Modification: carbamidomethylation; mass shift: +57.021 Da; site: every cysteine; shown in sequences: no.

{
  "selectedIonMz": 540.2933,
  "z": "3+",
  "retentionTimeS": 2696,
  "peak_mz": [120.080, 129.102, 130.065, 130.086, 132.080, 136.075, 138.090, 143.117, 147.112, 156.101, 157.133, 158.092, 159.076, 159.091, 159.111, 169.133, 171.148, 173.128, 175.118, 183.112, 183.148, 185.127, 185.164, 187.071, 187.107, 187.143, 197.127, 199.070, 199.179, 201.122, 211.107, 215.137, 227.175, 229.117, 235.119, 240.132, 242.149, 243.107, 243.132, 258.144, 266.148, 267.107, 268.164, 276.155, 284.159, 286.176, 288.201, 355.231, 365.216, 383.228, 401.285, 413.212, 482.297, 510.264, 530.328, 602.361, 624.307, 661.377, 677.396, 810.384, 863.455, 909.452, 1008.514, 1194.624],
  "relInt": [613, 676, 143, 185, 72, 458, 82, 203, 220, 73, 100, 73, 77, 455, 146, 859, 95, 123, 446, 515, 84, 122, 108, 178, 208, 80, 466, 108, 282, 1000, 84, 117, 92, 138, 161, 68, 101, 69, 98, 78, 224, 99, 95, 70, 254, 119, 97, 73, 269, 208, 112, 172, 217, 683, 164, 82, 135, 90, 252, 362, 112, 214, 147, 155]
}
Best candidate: EVPVSVVVWNPHEK
Est. probability: 0.99
Runners-up: none found
Chemical formula: C75H115N19O21; Share of listed intensity explained: 44%; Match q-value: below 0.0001; From protein: glucose-6-phosphate 1-epimerase (PTTT1_LOCUS30700, A0A8J9S988); Taxon: Phaeodactylum tricornutum; Measured neutral mass: 1617.858 Da
Labelled peaks:
y1-H2O	129.102
y2-NH3++	130.065
y1-NH3	130.086
y1	147.112
imm. W	159.091
a2	201.122
b2-H2O	211.107
b2	229.117
y2-H2O	258.144
int(PVS-H2O)	266.148
int(VSV-H2O)	268.164
y2	276.155
int(PVS)	284.159
int(VSV)	286.176
int(VPVS)	383.228
y3	413.212
int(PVSVV)	482.297
y4	510.264
y5	624.307
y6	810.384
y7	909.452
y8	1008.514
y10	1194.624

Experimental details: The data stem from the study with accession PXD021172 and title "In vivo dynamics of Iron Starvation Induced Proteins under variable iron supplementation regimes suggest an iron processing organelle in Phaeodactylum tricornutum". The specimen is from Phaeodactylum tricornutum. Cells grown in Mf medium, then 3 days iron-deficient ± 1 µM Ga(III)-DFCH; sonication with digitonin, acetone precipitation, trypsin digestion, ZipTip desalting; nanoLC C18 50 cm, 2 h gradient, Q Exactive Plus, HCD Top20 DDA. Peptides were generated by digestion with trypsin. The experiment used Q Exactive Plus as its mass spectrometer.